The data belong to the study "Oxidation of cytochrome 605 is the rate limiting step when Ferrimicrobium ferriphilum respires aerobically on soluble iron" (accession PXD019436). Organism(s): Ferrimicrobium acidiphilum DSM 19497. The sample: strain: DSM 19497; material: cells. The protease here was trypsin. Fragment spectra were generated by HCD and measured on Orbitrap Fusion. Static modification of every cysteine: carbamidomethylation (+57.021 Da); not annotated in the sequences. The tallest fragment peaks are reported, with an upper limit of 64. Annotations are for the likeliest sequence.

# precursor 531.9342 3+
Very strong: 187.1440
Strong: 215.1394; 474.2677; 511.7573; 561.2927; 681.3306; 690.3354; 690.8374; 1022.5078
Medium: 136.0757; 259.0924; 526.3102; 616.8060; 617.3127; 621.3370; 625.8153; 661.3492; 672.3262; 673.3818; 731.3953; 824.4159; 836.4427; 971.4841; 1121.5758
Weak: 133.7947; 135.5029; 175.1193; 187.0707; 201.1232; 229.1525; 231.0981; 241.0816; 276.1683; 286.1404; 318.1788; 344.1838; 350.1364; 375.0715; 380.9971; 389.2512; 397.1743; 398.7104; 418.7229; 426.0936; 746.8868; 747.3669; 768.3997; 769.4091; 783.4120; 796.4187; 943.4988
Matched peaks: y1 +R at 175.1193 | y2 +T at 276.1683 | y3 +L at 389.2512 | y4 +H at 526.3102 | y5 +F at 673.3818 | y6 +Y at 836.4427 | y6^2 at 418.7229 | y8 +GE at 1022.5078 | y8^2 at 511.7573 | y9 +V at 1121.5758 | y9^2 at 561.2927 | y10^2 +E at 625.8153 | y11^2 +E at 690.3354 | b2 +TL at 215.1394 | b3 +E at 344.1838 | y10-H2O^2 at 616.8060 | y11-H2O^2 at 681.3306 | a2 at 187.1440 | GE internal at 187.0707 | EE-CO internal at 231.0981 | EE-H2O internal at 241.0816 | EE internal at 259.0924 | EVG internal at 286.1404 | GEY internal at 350.1364 | Y immonium at 136.0757 | y10-H2O^2+i at 617.3127 | y11^2+i at 690.8374
Candidate peptides:
1) TLEEVGEYFHLTR | 99%
Formula: C72H108N18O23
Precursor error: -1.7 ppm
Bonds covered: 10 of 12
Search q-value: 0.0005
From protein: RNA polymerase sigma factor (hrdB, A0A0D8FVI3)
Taxon: Ferrimicrobium acidiphilum
Order not fixed by the main ion series: T1-L2, G6-E7